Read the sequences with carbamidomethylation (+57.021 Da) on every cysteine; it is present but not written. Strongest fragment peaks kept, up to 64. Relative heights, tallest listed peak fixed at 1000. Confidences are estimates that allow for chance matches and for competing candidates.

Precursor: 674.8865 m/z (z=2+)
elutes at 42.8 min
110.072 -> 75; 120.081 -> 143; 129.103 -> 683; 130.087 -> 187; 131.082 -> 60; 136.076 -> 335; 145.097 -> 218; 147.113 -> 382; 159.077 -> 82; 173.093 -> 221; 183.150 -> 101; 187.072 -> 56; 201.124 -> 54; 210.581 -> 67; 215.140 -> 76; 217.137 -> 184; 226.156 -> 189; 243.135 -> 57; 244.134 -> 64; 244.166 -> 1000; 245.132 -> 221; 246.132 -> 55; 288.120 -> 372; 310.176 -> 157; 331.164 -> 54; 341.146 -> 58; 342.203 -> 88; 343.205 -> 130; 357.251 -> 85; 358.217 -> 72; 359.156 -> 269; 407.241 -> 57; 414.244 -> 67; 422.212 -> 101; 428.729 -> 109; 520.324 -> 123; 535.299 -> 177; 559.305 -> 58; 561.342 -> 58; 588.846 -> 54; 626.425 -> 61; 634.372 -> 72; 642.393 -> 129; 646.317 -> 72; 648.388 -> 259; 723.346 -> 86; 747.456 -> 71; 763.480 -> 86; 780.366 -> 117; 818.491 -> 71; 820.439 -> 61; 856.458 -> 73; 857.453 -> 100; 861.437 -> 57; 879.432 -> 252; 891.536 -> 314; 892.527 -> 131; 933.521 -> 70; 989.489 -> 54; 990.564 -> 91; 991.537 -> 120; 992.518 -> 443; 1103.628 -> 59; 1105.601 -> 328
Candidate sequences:
* TADAVGAHGVIIPK	0.90
Modified residues: none; Calculated monoisotopic mass: 1347.7510 Da; Mass error: +5.5 ppm; Bonds covered: 11 of 13; Source protein: tRNA/rRNA methyltransferase, TrmH family, group3 (CD630_00550, Q18CE0); Protein positions: 117-130; Neutral mass: 1347.758 Da; Order not fixed by the main ion series: T1-A2, G6-A7
What each peak is: imm. H = 110.072, y1-H2O = 129.103, y1-NH3 = 130.087, a2 = 145.097, y1 = 147.113, internal AD-CO = 159.077, b2 = 173.093, internal AD = 187.072, y2-H2O = 226.156, y2 = 244.166, b3 = 288.120, a4 = 331.164, b4-H2O = 341.146, y3 = 357.251, b4 = 359.156, internal HGVI = 407.241, y12 2+ = 588.846, y6 = 626.425, b8 = 723.346, y7 = 763.480, b9 = 780.366, b10 = 879.432, y9 = 891.536, b11 = 992.518, b12 = 1105.601

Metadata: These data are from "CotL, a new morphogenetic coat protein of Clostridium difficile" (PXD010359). The biological material was derived from Clostridioides difficile 630. Digestion was done with trypsin. The fragmentation method was HCD, and the measurements were made on Q Exactive HF.